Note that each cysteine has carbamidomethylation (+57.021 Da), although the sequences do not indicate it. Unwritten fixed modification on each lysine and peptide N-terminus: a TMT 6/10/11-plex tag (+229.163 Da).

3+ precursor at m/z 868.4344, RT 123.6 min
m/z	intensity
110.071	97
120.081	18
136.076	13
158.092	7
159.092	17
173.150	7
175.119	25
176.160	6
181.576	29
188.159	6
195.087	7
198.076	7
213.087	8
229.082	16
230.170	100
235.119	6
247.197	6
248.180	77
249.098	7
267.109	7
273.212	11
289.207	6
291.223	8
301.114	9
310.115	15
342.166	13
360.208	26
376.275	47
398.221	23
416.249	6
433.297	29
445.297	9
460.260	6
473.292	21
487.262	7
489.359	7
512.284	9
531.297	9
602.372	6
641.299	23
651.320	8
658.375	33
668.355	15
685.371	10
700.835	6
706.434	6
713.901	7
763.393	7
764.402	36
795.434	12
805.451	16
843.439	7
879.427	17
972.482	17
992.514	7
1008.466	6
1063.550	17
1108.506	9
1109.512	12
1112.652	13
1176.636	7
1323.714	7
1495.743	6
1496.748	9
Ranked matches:
1. WLEHLNSSWITEDSESIATR (prob. 90%)
Modified residues: only the fixed ones
Error: -2.0 ppm
Share of listed intensity explained: 33%
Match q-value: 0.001
From protein: HECT-type E3 ubiquitin transferase (Herc1, E9PZP8)
Position in protein: 12-31
Species: Mus musculus
Measured neutral mass: 2602.281 Da
Order not fixed by the main ion series: L2-E3, L5-I10, T11-D13, S14-T19
Peak annotations:
110.071	Imm-H
158.092	y1-NH3
159.092	Imm-W
175.119	y1
230.170	cleaved tag
398.221	b4++
416.249	b1
658.375	b3
763.393	y7
795.434	b4
1108.506	y10
1109.512	y10 isotope

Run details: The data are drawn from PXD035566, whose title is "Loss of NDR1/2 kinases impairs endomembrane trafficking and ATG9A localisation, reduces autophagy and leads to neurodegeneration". Material from Mus musculus was analysed. Experimental condition: strain: C57BL/6J background; material: hippocampus; time: postnatal day 20; extract: total proteome (phospho-enrichment flow-through), high-pH reversed-phase fraction; tmt mix: 5 control and 5 Ndr1/2 double knockout hippocampi; fraction: high-pH fraction 4. Protease for the digest: trypsin. Instrument: Orbitrap Eclipse (fragmentation by HCD).